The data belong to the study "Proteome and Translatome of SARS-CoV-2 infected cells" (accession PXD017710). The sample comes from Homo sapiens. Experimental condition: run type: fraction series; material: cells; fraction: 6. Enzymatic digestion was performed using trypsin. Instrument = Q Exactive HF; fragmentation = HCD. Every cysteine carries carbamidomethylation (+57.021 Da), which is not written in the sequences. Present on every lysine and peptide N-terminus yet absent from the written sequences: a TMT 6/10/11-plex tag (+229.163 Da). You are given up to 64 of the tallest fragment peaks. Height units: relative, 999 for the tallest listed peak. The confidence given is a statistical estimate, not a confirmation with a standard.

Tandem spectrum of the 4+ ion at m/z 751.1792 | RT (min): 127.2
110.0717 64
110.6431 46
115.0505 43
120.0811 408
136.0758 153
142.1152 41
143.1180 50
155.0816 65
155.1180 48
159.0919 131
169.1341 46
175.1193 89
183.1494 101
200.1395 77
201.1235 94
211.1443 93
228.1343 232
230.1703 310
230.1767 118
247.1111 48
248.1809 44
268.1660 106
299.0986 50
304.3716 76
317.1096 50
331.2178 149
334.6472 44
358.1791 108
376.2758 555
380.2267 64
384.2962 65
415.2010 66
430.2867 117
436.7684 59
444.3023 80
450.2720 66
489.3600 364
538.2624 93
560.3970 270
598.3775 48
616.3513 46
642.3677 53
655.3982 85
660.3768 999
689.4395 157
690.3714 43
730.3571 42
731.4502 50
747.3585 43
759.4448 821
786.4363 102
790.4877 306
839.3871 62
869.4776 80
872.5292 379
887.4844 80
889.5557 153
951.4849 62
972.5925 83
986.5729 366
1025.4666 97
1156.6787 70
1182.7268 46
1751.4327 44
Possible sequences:
1) TITDVINIGIGGSDLGPLM[Oxidation]VTEALK (good)
Modified residues: oxidation on M19 | Chemical formula: C127[13C]8H231N29[15N]2O42S | Monoisotopic mass: 3000.6823 Da | Mass error: +1.8 ppm | Cleavages seen: 13 of 24 | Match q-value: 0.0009 | Organism: Homo sapiens | Precursor neutral mass: 3000.688 Da | Residues whose order the peaks leave open: T3-D4, I8-G9, I10-M19
Fragment assignments: {"115.0505": "internal GG", "155.0816": "internal GP", "183.1494": "internal PL-CO", "200.1395": "internal IN-CO", "201.1235": "internal VT", "211.1443": "internal PL", "228.1343": "internal IN", "230.1703": "tag ion", "247.1111": "internal M[Oxidation]V", "268.1660": "internal LGP", "317.1096": "internal GGSD", "331.2178": "b1", "358.1791": "internal PLM[Oxidation]", "376.2758": "y1", "415.2010": "internal GPLM[Oxidation]", "436.7684": "y6-NH3^2", "444.3023": "b2", "489.3600": "y2", "560.3970": "y3", "642.3677": "b4-H2O", "660.3768": "b4", "689.4395": "y4", "731.4502": "a5", "759.4448": "b5", "790.4877": "y5", "872.5292": "b6", "889.5557": "y6", "972.5925": "y7-CH4SO", "986.5729": "b7", "1156.6787": "b9", "1182.7268": "y9-CH4SO"}